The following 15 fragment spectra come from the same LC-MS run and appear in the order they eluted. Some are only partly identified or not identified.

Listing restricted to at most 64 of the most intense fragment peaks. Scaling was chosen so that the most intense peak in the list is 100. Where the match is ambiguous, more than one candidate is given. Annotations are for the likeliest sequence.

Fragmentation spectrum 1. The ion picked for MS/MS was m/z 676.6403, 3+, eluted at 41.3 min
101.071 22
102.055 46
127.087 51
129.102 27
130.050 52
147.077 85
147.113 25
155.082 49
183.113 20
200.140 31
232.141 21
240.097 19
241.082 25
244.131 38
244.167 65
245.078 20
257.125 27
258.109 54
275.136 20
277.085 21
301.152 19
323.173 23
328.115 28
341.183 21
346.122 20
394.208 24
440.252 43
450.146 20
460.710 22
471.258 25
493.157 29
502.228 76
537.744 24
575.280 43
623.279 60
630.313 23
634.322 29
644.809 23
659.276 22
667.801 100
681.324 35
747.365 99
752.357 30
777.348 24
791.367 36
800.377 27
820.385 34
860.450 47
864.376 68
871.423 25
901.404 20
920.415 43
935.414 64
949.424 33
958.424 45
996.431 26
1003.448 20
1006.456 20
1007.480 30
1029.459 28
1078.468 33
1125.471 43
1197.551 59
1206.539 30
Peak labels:
  101.071 imm(Q)
  102.055 imm(E)
  129.102 y1-H2O
  147.113 y1
  244.131 int TAA
  244.167 y2
  460.710 b9 2+
  502.228 b10-H2O 2+
  537.744 b11-H2O 2+
  623.279 b6
  630.313 y5
  777.348 y6
  791.367 b8
  800.377 y7-CH4SO
  864.376 y7
  871.423 y8-CH4SO
  920.415 b9
  935.414 y8
  1003.448 b10-H2O
  1006.456 y9
Peptide call: TPSHEAPAETAASM(ox)EQEPK selected as M+1
Reliability: 99%

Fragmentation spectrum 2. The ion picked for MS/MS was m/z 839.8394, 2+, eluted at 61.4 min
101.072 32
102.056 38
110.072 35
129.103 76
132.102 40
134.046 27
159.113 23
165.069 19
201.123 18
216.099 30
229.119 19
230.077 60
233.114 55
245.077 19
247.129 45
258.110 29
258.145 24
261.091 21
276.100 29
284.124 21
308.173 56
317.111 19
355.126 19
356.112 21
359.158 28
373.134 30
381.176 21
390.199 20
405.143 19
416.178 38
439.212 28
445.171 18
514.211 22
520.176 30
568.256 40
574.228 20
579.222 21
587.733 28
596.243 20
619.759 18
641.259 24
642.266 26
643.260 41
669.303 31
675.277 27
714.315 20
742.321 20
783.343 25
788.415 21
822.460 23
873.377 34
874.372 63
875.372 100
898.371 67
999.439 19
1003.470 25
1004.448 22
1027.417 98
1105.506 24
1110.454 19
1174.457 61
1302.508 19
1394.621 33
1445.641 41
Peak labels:
  101.072 imm(Q)
  102.056 imm(E)
  110.072 imm(H)
  132.102 y1
  229.119 y2-H2O
  247.129 y2
  308.173 b3
  355.126 int QED-H2O
  373.134 int QED
  405.143 int EM(ox)Q
  439.212 b4
  514.211 b9 2+
  520.176 int DEM(ox)Q
  568.256 b5
  579.222 b10-NH3 2+
  587.733 b10 2+
  669.303 b6
  783.343 b7
  898.371 b8
  1027.417 b9
  1110.454 b10-CH4SO
  1174.457 b10
  1302.508 b11
Peptide call: VAHMETNDEM(ox)QEDL selected as M+1
Reliability: 99%

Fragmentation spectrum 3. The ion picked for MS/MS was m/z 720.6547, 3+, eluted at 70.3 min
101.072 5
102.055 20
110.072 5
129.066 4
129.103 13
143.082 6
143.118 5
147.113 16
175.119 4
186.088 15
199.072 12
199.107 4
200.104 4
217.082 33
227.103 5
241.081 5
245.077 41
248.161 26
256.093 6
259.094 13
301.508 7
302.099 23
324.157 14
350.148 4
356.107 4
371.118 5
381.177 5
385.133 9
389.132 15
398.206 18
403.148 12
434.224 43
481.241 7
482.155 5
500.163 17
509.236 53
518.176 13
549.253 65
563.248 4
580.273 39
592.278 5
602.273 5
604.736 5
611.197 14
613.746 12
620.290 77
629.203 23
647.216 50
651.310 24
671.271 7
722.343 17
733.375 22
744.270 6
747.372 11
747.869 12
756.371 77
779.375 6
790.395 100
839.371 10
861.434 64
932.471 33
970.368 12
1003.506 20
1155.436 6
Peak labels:
  101.072 imm(Q)
  102.055 imm(E)
  129.066 int AG
  129.103 y1-H2O
  143.082 int AA
  147.113 y1
  186.088 int GQ
  199.107 int EP-CO
  200.104 int QA
  217.082 a2
  227.103 int EP
  241.081 int EE-H2O
  245.077 b2
  248.161 y2
  259.094 int EE
  302.099 b3
  324.157 int EPP
  371.118 b4-H2O
  381.177 int PPEG
  389.132 b4
  403.148 int EGSE
  434.224 y4
  500.163 b5-H2O
  509.236 int PPEGQ
  518.176 b5
  549.253 y5
  580.273 int PPEGQA
  620.290 y6
  629.203 b6-H2O
  647.216 b6
  733.375 y7
  744.270 b7
  747.372 y16-H2O 2+
  747.869 y16-H2O 2+ iso1
  756.371 y16 2+
  790.395 y8
  861.434 y9
  932.471 y10
  970.368 b9
  1003.506 y11
Peptide call: DEGSEEPPEGQAAAGLAN(deam)GETK selected as M+2
Reliability: 90%

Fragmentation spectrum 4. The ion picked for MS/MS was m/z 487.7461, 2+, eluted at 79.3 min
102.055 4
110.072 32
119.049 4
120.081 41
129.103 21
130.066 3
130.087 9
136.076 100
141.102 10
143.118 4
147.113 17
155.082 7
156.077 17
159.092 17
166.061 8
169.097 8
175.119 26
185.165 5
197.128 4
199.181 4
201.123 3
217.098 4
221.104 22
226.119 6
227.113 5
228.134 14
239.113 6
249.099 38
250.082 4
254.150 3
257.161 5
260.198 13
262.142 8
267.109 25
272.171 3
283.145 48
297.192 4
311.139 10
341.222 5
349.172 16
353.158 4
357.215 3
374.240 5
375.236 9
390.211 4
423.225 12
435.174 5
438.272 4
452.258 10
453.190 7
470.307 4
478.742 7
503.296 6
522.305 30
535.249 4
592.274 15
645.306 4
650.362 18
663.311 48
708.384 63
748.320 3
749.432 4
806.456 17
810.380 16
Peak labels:
  102.055 a1
  110.072 imm(H)
  120.081 imm(F)
  159.092 imm(W)
  175.119 y1
  239.113 a2
  249.099 b2-H2O
  257.161 y2-NH3
  267.109 b2
  375.236 y3
  423.225 y6 2+
  435.174 b3-H2O
  453.190 b3
  478.742 p-H2O 2+
  522.305 y4
  708.384 y5
Peptide call: EHWFTVR
Reliability: 98%

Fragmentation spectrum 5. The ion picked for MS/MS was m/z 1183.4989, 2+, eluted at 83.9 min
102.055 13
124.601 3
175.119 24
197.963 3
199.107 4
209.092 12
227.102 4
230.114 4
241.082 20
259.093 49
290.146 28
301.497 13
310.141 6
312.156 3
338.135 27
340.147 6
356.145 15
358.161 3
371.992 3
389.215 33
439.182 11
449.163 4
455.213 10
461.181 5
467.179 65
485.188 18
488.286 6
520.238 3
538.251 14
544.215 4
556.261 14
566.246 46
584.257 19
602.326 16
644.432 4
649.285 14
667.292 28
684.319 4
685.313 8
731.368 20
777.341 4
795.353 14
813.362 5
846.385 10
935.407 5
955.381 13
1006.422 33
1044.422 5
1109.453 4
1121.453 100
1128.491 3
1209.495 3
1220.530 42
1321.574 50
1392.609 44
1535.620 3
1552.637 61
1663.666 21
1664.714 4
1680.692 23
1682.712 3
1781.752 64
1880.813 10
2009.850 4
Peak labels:
  102.055 a1
  175.119 y1
  199.107 a2
  209.092 b2-H2O
  227.102 b2
  230.114 int TQ
  241.082 int EE-H2O
  259.093 int EE
  290.146 y2
  338.135 b3-H2O
  340.147 int EEV-H2O
  356.145 b3
  358.161 int EEV
  389.215 y3
  455.213 int PEEV
  461.181 int TQC(cam)A
  467.179 b4-H2O
  485.188 b4
  488.286 y4
  556.261 a5
  566.246 b5-H2O
  584.257 b5
  602.326 y5
  667.292 b6-H2O
  684.319 int PEEVTQ
  685.313 b6
  731.368 y6
  795.353 b7-H2O
  813.362 b7
  846.385 y7
  955.381 b8-H2O
  1006.422 y8
  1044.422 b9
  1121.453 y9
  1220.530 y10
  1321.574 y11
  1392.609 y12
  1535.620 y13-NH3
  1552.637 y13
  1663.666 y14-NH3
  1680.692 y14
  1781.752 y15
  1880.813 y16
  2009.850 y17
Peptide call: EPEEVTQC(cam)ATVDC(cam)DENVVDR selected as M+1
Reliability: 99%

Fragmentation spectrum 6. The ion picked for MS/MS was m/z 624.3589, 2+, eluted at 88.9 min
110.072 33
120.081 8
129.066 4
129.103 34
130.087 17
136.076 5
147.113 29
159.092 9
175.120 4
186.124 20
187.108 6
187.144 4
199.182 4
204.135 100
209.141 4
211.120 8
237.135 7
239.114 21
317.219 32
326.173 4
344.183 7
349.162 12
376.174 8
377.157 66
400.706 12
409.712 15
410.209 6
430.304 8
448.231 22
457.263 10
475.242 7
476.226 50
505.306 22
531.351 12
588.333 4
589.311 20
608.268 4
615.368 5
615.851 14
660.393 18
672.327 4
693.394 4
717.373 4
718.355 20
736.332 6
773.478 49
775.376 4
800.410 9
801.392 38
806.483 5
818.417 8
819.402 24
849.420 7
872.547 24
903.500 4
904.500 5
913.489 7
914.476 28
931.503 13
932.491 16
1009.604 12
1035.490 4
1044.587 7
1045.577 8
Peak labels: none made
Peptide call: none found

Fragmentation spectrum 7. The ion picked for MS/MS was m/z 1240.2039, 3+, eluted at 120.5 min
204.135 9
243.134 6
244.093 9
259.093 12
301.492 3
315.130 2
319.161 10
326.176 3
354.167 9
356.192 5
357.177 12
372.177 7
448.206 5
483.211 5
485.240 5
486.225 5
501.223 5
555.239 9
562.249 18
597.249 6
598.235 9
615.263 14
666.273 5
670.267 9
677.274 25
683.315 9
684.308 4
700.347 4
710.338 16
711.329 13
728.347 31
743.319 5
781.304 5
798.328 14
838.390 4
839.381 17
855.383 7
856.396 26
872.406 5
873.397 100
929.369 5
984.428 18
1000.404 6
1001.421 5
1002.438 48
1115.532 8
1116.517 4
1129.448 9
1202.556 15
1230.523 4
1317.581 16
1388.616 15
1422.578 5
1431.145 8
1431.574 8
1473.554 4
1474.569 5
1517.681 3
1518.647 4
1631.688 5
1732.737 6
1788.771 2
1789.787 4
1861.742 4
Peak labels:
  204.135 y2
  243.134 int EI
  244.093 int EN
  259.093 b2
  315.130 int NEA
  319.161 y3
  354.167 b3-H2O
  356.192 int NIQ
  357.177 int IEN
  372.177 b3
  448.206 y4
  483.211 b4-H2O
  485.240 int ENIQ
  501.223 b4
  555.239 int PVDNE
  562.249 y5
  597.249 b5-H2O
  598.235 b5-NH3
  615.263 b5
  670.267 int PVDNEN(deam)
  677.274 y6
  700.347 a6
  710.338 b6-H2O
  711.329 b6-NH3
  728.347 b6
  838.390 b7-H2O
  839.381 b7-NH3
  855.383 y8-H2O
  856.396 b7
  873.397 y8
  984.428 y9-H2O
  1002.438 y9
  1115.532 y10
  1202.556 y11
  1317.581 y12
  1388.616 y13
  1422.578 y26-NH3 2+
  1517.681 y14
  1631.688 y15
  1732.737 y16
Peptide call: EEIENIQPVDNEQDMAETNEADSIEPVDNEN(deam)GK selected as M+2
Reliability: 90%

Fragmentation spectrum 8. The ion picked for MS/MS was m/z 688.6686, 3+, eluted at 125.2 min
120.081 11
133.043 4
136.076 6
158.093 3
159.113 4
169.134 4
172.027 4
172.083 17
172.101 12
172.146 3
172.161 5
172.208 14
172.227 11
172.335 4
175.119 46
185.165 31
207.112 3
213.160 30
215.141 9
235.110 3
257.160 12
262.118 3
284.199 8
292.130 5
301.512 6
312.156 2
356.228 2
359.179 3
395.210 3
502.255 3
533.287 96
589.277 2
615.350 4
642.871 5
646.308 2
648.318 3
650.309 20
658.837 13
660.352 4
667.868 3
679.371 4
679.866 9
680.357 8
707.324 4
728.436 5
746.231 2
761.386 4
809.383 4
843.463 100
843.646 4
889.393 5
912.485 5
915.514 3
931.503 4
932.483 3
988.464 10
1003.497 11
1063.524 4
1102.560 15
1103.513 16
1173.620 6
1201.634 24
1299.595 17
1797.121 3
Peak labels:
  120.081 imm(F)
  136.076 imm(Y)
  158.093 y1-NH3
  175.119 y1
  185.165 a2
  213.160 b2
  284.199 b3
  292.130 int AYG
  312.156 int PVD
  395.210 y3
  589.277 y4
  646.308 y5
  650.309 y11 2+
  707.324 y12 2+
  809.383 y14 2+
  889.393 y7
  988.464 y8
  1299.595 y11
Peptide call: VLAYGFNPVDVENGH(cam)YGR
Reliability: 70%

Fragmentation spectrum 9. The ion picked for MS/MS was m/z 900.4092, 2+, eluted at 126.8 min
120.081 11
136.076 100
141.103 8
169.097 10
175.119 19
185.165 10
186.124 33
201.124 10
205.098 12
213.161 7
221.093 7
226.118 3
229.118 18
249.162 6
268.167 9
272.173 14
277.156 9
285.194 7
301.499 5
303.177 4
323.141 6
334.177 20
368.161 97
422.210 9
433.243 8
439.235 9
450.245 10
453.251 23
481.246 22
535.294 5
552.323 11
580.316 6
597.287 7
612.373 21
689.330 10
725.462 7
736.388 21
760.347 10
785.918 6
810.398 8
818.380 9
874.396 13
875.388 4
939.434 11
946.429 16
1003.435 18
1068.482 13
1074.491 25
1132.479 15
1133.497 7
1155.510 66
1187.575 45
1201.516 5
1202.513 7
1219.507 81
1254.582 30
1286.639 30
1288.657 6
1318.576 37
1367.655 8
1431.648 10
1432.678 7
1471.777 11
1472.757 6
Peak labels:
  120.081 imm(F)
  136.076 imm(Y)
  175.119 y1
  185.165 int LV-CO
  205.098 b2
  213.161 int LV
  221.093 int GY
  249.162 int YL-CO
  277.156 int YL
  303.177 y2
  334.177 int GYL
  368.161 b3
  433.243 int GYLV
  450.245 y3
  453.251 a4
  481.246 b4
  552.323 a5
  580.316 b5
  597.287 y4
  760.347 y5
  874.396 y6
  939.434 y7-CH4SO
  1003.435 y7
  1068.482 y8-CH4SO
  1132.479 y8
  1155.510 y9-CH4SO
  1201.516 y9-H2O
  1202.513 y9-H2O iso1
  1219.507 y9
  1254.582 y10-CH4SO
  1318.576 y10
  1367.655 y11-CH4SO
  1431.648 y11
Peptide call: FGYLVSEENYM(ox)FQR selected as M+1
Reliability: 99%

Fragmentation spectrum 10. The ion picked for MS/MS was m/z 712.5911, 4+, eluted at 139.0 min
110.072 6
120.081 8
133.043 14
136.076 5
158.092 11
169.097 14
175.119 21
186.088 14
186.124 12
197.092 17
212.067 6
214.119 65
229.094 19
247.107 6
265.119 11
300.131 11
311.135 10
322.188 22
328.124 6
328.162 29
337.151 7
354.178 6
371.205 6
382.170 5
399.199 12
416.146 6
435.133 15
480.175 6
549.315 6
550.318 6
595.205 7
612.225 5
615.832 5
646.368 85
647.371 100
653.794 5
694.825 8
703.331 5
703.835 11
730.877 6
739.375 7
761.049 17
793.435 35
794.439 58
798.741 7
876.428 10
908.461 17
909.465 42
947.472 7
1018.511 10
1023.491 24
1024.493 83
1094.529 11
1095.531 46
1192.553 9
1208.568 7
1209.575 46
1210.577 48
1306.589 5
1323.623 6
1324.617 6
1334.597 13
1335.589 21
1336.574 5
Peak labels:
  110.072 imm(H)
  133.043 imm(C(cam))
  136.076 imm(Y)
  158.092 y1-NH3
  175.119 y1
  265.119 a2
  435.133 b3-H2O
  615.832 y11 2+
  703.331 b19 3+
  730.877 y13 2+
  739.375 y6
  761.049 y21 3+
  798.741 y22 3+
  876.428 y7
  947.472 y8
  1018.511 y9
Peptide call: EYC(cam)LGPTHEEAVTELVAAHSNLSYR selected as M+1
Reliability: 90%

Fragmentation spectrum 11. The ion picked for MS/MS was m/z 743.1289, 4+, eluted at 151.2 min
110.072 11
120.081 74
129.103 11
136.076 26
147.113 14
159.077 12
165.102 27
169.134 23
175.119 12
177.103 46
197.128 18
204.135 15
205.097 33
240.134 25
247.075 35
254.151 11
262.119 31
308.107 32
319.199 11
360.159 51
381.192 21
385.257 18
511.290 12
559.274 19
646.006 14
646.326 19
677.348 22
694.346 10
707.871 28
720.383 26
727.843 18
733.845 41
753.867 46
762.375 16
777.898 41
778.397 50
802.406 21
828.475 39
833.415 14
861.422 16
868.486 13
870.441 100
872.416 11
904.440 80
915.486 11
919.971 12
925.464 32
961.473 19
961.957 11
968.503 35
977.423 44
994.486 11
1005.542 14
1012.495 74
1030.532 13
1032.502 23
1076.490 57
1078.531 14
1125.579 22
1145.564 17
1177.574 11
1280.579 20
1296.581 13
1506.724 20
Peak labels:
  110.072 imm(H)
  129.103 y1-H2O
  136.076 imm(Y)
  147.113 y1
  159.077 b2
  240.134 b3-H2O
  254.151 int PVG
  319.199 y3
  511.290 b6-H2O
  646.006 y18 3+
  720.383 y13 2+
  777.898 y14 2+
  778.397 y14 2+ iso1
  833.415 y15-NH3 2+
  861.422 y16-H2O 2+
  868.486 y8
  870.441 y16 2+
  919.971 y17 2+
  968.503 y18 2+
  1005.542 y9
  1032.502 b10
Peptide call: GTVGTLLM(ox)ENPVGQN(deam)GLTYHGLLHETAK selected as M+2
Reliability: 90%

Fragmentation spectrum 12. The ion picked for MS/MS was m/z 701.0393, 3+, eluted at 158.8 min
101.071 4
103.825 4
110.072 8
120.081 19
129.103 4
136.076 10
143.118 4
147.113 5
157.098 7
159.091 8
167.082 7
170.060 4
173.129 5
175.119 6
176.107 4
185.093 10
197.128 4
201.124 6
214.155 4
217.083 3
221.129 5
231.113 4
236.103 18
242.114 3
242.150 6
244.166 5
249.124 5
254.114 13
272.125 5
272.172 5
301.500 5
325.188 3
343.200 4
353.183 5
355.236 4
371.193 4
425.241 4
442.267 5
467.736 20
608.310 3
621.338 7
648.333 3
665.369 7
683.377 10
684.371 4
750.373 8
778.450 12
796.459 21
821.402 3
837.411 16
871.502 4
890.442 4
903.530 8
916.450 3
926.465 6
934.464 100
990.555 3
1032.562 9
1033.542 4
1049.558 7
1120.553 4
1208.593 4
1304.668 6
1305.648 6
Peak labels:
  101.071 a1
  120.081 imm(F)
  157.098 int SP-CO
  167.082 int SP-H2O
  173.129 int LS-CO
  175.119 y1
  185.093 int SP
  197.128 int VP
  201.124 int LS
  214.155 a2
  217.083 int SE
  221.129 int FT-CO
  231.113 int FT-H2O
  242.114 int SPG
  242.150 b2
  249.124 int FT
  254.114 int PSS-H2O
  272.125 int PSS
  272.172 y2
  355.236 b3
  371.193 int PSSV
  425.241 b4-NH3
  442.267 b4
  467.736 y8 2+
  621.338 y5
  665.369 b7-H2O
  683.377 b7
  750.373 y6
  778.450 b8-H2O
  796.459 b8
  821.402 y16-NH3 2+
  837.411 y7
  916.450 y8-H2O
  934.464 y8
  1033.542 y9
  1049.558 b11-H2O
  1120.553 y10
  1304.668 y12
Peptide call: QLLSPGSLPSSVPSEFTTPR selected as M+1
Reliability: 99%

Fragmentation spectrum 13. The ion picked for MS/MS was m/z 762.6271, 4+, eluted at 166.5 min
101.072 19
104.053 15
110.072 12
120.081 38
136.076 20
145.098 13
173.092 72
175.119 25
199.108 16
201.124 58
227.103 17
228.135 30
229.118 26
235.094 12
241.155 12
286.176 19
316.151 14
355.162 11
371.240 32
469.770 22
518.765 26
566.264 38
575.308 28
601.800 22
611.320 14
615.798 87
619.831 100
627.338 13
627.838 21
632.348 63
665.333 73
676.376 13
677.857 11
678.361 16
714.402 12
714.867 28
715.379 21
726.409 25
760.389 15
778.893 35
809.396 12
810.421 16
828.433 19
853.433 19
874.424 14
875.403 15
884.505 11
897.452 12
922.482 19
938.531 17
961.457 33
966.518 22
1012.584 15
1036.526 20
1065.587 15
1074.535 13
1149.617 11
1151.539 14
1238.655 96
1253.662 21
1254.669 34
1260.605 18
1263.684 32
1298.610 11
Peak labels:
  101.072 imm(Q)
  104.053 imm(M)
  110.072 imm(H)
  175.119 y1
  286.176 int ATL
  316.151 b6 2+
  371.240 y3
  566.264 b11 2+
  615.798 b12 2+
  665.333 b13 2+
  714.867 b14 2+
  760.389 y6
  778.893 b15 2+
  810.421 y7-CH4SO
  828.433 b16 2+
  874.424 y7
  897.452 y8-CH4SO
  961.457 y8
  1074.535 y9
  1260.605 y11
Peptide call: HVDAHATLNDGVVVQVMGELSNNM(ox)QPVR selected as M+1
Reliability: 99%

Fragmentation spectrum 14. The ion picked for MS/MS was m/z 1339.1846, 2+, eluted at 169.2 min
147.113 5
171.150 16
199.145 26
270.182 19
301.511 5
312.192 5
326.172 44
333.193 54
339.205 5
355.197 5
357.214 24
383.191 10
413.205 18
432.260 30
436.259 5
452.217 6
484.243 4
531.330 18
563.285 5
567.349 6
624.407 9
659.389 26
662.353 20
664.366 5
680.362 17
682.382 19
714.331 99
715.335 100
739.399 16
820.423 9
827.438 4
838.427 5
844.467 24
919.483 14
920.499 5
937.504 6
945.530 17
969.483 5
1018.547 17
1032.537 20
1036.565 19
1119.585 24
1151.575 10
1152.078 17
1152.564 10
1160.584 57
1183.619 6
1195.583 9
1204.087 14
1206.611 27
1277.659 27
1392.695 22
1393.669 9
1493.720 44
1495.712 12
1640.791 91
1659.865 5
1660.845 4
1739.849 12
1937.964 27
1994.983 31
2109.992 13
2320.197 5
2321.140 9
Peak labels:
  147.113 y1
  171.150 a2
  199.145 b2
  270.182 b3
  326.172 int PLD
  333.193 y2
  339.205 b4-H2O
  355.197 int VASP
  357.214 b4
  383.191 int PLDG
  413.205 int SPLD
  432.260 y3
  436.259 b5-H2O
  531.330 y4
  567.349 b6
  659.389 y6
  664.366 b7-H2O
  682.382 b7
  739.399 b8
  827.438 y8-NH3
  844.467 y8
  919.483 b10-H2O
  937.504 b10
  945.530 y9
  969.483 y19 2+
  1018.547 b11-H2O
  1032.537 y10
  1036.565 b11
  1119.585 y11
  1151.575 y23-H2O 2+
  1152.078 y23-NH3 2+
  1160.584 y23 2+
  1183.619 b12
  1195.583 y24-NH3 2+
  1204.087 y24 2+
  1206.611 y12
  1277.659 y13
  1392.695 y14
  1493.720 y15
  1640.791 y16
  1739.849 y17
  1937.964 y19
  1994.983 y20
  2109.992 y21
Peptide call: VVASPLDGPTVFTDASSSTGQGAVVWK selected as M+1
Reliability: 99%

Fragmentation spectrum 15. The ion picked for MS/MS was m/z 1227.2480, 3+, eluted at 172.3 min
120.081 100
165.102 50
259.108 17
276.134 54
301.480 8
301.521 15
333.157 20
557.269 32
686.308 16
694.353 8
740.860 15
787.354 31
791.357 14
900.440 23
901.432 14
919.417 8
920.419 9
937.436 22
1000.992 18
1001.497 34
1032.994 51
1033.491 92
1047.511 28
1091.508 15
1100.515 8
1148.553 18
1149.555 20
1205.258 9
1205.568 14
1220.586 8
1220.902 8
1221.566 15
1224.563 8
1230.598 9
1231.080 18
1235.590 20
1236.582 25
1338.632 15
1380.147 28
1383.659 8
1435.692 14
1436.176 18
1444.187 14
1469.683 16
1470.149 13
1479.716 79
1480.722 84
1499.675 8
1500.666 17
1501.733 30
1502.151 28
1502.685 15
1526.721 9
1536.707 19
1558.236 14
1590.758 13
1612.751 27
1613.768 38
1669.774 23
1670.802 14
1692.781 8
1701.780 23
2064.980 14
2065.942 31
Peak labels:
  120.081 imm(F)
  259.108 b2-NH3
  276.134 b2
  333.157 b3
  557.269 y5
  686.308 y6
  787.354 y7
  791.357 b7
  900.440 y8
  919.417 b8
  920.419 b8 iso1
  1033.491 y19 2+
  1047.511 y9
  1091.508 b21-NH3 2+
  1148.553 y10
  1149.555 y21-H2O 2+
  1220.586 p-H2O 3+
  1220.902 p-NH3 3+
  1221.566 y23-H2O 2+
  1230.598 y23 2+
  1235.590 y11
  1380.147 y26 2+
  1435.692 y27-NH3 2+
  1444.187 y27 2+
  1479.716 y13
  1480.722 y13 iso1
  1499.675 b14
  1500.666 b14 iso1
  1558.236 y29 2+
  1612.751 b15
  1613.768 y30-H2O 2+
  1692.781 b16-NH3
  1701.780 b32 2+
  2065.942 y19
Peptide call: FQGTELDQGLESGHIPGAVN(deam)M(ox)PFSTFLTESGHEK selected as M+2
Reliability: 90%

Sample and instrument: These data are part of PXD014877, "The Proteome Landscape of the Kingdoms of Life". Sample details: organism: Gallus gallus; fraction: high-pH fraction 7. Proteolysis was carried out with trypsin. The fragmentation method was HCD, and the measurements were made on Q Exactive.